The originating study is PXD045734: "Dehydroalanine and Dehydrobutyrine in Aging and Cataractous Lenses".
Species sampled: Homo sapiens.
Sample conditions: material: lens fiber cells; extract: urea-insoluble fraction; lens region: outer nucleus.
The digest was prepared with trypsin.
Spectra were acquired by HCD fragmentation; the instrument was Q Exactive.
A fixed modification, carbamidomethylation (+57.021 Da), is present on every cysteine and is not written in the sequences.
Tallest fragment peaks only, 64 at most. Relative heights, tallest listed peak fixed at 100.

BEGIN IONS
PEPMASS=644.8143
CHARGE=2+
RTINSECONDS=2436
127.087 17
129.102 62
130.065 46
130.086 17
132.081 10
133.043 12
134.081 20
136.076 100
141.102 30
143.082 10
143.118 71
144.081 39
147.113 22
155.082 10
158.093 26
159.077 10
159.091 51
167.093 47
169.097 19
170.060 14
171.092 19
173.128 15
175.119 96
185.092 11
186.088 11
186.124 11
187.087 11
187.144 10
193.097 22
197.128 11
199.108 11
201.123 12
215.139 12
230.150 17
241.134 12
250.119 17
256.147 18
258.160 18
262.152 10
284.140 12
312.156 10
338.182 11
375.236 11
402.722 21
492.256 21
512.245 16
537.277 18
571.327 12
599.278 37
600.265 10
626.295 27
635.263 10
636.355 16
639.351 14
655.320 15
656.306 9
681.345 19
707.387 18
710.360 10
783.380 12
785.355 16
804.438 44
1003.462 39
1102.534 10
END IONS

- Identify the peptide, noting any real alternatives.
  WVGYQYPGYR (near certain, 99%)

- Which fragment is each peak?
  175.119 = y1 +R, 338.182 = y2 +Y, 492.256 = y4 +PG, 655.320 = y5 +Y, 783.380 = y6 +Q, 1003.462 = y8 +GY, 1102.534 = y9 +V, 158.093 = y1-NH3, 258.160 = a2, 136.076 = Y immonium, 159.091 = W immonium

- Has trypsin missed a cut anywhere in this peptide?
  No, none.

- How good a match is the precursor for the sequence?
  Calculation gives m/z 644.8091, hence an error of +8.1 ppm.

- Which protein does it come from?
  Beta-crystallin B2 (CRYBB2, P43320), residues 151 to 160 (other genes whose proteins hold it: 1).